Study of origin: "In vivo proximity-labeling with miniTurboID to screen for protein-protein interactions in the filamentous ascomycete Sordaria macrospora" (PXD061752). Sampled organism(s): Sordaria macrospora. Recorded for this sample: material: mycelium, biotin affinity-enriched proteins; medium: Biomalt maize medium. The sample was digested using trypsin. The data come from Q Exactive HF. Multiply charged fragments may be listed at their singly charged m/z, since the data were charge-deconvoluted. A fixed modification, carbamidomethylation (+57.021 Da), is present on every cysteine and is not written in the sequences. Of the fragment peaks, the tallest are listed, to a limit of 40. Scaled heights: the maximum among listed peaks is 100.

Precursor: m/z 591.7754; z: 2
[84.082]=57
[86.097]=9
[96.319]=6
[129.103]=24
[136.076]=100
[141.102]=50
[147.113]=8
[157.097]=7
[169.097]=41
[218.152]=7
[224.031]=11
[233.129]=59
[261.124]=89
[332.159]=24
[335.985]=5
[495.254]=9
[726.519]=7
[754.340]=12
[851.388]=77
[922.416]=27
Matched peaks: 147.11 [y1], 218.15 [y2], 495.25 [y5], 754.34 [y8], 851.39 [y9], 922.42 [y10], 261.12 [b2], 332.16 [b3], 129.10 [y1-H2O], 233.13 [a2], 141.10 [PA-CO internal], 169.10 [PA internal], 84.08 [Imm-K-NH3], 136.08 [Imm-Y]
Peptide call: YPAPSGDGGYAK, 0.99
Chemical formula: C53H75N13O18
Bonds covered: 6 of 11
Protein: 1,3-beta-glucanosyltransferase (SMACR_00788, A0A8S9A0L5)
Taxon: Sordaria macrospora
Precursor neutral mass: 1181.536 Da